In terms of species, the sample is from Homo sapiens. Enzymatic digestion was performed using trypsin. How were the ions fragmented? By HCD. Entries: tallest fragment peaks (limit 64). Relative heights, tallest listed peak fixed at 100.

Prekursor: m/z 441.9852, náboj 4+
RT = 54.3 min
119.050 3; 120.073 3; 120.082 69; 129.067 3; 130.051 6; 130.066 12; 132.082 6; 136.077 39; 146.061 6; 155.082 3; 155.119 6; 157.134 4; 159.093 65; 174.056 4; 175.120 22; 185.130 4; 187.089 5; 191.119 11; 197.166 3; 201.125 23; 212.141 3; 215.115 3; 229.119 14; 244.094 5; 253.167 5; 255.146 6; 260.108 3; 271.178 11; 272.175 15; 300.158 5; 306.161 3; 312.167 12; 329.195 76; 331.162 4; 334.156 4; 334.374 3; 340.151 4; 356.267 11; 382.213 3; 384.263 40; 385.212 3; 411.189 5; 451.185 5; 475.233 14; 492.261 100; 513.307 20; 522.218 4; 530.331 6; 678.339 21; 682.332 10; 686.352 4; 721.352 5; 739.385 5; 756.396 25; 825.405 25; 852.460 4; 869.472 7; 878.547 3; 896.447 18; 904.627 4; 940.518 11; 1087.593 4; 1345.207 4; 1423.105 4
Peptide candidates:
1. KAALEQDLAFWYGPR (99%)
PTMs: none | Elemental formula: C83H121N21O22 | Calculated mass: 1763.8995 Da | Mass error: +6.9 ppm | Share of listed intensity explained: 84% | Bonds covered: 11 of 14 | Residues whose order the peaks leave open: K1-A3, Q6-D7
Fragment assignments: immonium F 120.082, immonium Y 136.077, int GP 155.082, int AL-CO 157.134, immonium W 159.093, y1 175.120, int AL 185.130, int DL-CO 201.125, int DL 229.119, int QD 244.094, b3-H2O 253.167, y2-NH3 255.146, b3 271.178, y2 272.175, int DLA 300.158, int FW-CO 306.161, y3-NH3 312.167, y3 329.195, y5-NH3++ 331.162, int FW 334.156, a4 356.267, b4 384.263, int AALE 385.212, y4-NH3 475.233, y4 492.261, b5 513.307, y5 678.339, y11-H2O++ 682.332, b7 756.396, y6 825.405, b8-NH3 852.460, b8 869.472, y7 896.447, b9 940.518, b10 1087.593